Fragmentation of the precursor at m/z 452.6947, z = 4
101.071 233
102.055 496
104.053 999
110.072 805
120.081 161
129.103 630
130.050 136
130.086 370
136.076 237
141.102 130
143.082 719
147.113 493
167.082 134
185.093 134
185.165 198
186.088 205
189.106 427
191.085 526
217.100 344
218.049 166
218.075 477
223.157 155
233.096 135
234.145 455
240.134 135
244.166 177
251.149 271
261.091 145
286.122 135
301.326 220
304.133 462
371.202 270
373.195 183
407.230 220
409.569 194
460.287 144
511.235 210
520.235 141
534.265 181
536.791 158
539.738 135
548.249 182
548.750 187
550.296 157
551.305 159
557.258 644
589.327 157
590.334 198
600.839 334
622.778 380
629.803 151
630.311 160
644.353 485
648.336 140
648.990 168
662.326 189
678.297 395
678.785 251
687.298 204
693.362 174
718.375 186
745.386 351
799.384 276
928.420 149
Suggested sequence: LCSMEMGQEHQYHSK - 0.99
PTMs: none | Formula: C74H114N22O25S3 | Theoretical neutral mass: 1806.7488 Da | Mass error: +0.5 ppm | Protein: Calcium-dependent secretion activator 1 (Cadps, Q80TJ1) | Residues: 1153-1167
Assignments:
y1	147.113
y2	234.145
y3	371.202
y4	534.265
y5	662.326
y6	799.384
y7	928.420
y9++	557.258
y10++	622.778
y11++	687.298
b2	217.100
b3	304.133
y1-H2O	129.103
y1-NH3	130.086
y8-NH3++	520.235
y9-H2O++	548.249
y11-H2O++	678.297
y11-NH3++	678.785
b3-H2O	286.122
a2	189.106
internal-GQ	186.088
internal-ME-CO	233.096
internal-ME	261.091
Q immonium	101.071
E immonium	102.055
M immonium	104.053
H immonium	110.072
Y immonium	136.076
y9-H2O++ iso1	548.750

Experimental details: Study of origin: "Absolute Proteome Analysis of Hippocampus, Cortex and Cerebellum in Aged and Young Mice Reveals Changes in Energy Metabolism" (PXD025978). The sample was obtained from Mus musculus. Recorded for this sample: strain: C57BL/10J; extract: SDS lysate, MED FASP LysC and trypsin digest. Digestion enzyme: trypsin. Which instrument and fragmentation? Q Exactive HF and HCD.